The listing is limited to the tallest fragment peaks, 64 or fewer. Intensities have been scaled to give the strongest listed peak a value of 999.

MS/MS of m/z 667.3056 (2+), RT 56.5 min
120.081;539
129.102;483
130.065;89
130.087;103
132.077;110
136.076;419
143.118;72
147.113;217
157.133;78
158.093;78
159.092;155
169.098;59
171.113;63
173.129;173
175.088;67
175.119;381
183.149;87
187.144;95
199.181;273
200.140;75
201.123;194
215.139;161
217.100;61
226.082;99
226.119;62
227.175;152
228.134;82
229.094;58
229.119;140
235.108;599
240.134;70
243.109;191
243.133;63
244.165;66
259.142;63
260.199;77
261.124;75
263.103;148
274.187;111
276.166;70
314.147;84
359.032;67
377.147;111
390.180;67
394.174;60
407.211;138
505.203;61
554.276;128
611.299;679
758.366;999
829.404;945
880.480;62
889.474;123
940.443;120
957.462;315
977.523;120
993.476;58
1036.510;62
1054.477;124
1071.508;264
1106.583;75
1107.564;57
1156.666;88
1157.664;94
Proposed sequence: DFNQAFGFMTR, high
PTMs: none; Elemental formula: C60H84N16O17S; Calculated mass: 1332.5921 Da; Precursor mass error: +3.4 ppm; Matched intensity: 55%; Bonds covered: 9 of 10; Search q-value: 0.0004
Fragment annotation: y6 = 758.366, y7 = 829.404, y5 = 611.299, a2 = 235.108, imm(F) = 120.081, y1 = 175.119, y8 = 957.462, y9 = 1071.508, internal NQ = 243.109, b2 = 263.103, y3 = 407.211, y4 = 554.276, y9-NH3 = 1054.477, y8-NH3 = 940.443, b3 = 377.147, internal NQA = 314.147, y1-NH3 = 158.093, y2 = 276.166, y3-NH3 = 390.180, y2-NH3 = 259.142, b4 = 505.203

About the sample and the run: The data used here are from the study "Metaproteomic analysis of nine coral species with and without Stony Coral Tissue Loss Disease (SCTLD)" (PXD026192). Sample details: organism: Pseudodiploria strigosa; material: coral nubbin (tissue with skeleton). The peptides come from proteins digested with trypsin. The instrument used was Orbitrap Fusion Lumos.